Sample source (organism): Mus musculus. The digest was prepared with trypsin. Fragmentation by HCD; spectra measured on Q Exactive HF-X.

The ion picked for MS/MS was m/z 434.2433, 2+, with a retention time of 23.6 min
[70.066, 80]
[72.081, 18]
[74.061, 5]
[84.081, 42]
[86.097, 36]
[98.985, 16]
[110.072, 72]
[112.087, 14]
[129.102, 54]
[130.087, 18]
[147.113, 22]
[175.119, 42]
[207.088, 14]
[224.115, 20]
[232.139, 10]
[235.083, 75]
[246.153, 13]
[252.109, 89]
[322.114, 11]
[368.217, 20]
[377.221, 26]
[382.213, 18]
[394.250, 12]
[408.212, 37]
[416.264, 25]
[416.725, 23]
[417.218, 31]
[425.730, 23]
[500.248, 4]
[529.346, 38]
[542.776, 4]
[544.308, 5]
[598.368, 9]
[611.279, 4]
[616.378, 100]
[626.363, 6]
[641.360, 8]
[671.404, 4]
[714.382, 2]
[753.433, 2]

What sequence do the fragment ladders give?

Charge 2+ and m/z 434.2433 put the neutral mass of the precursor at 866.472 Da.

In the y series, reading runs from the C-terminus and begins at water plus a proton (19.018):
y1 175.119: +156.101 = R
y2 232.139: +57.020 = G
y4 416.264: +184.125 = a gap that may be A + L/I (this step gives no order)
y5 529.346: +113.082 = L/I
y6 616.378: +87.032 = S
y7 753.433: +137.055 = H
Intact peptide (MH+) less the final y ion: 114.05 = N

The steps fix NHSL(184.125 Da)GR, where a mass stands for residues that they leave open. L stands for leucine or isoleucine, which have the same mass.

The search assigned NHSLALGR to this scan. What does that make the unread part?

AL weighs 184.121, for the gap of 184.125.
The whole peptide comes to 866.472 Da, against 866.472 measured.

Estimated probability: 99%
Marked peaks:
- y1, 175.119
- y2, 232.139
- y4, 416.264
- y5, 529.346
- y6, 616.378
- y7, 753.433
- y7^2+, 377.221
- b2, 252.109
- y6-18, 598.368
- y7-18^2+, 368.217
- b2-17, 235.083
- b3-17, 322.114
- a2, 224.115
- precursor-17^2+, 425.730
- immonium L/I, 86.097
- immonium H, 110.072
- immonium R-17, 112.087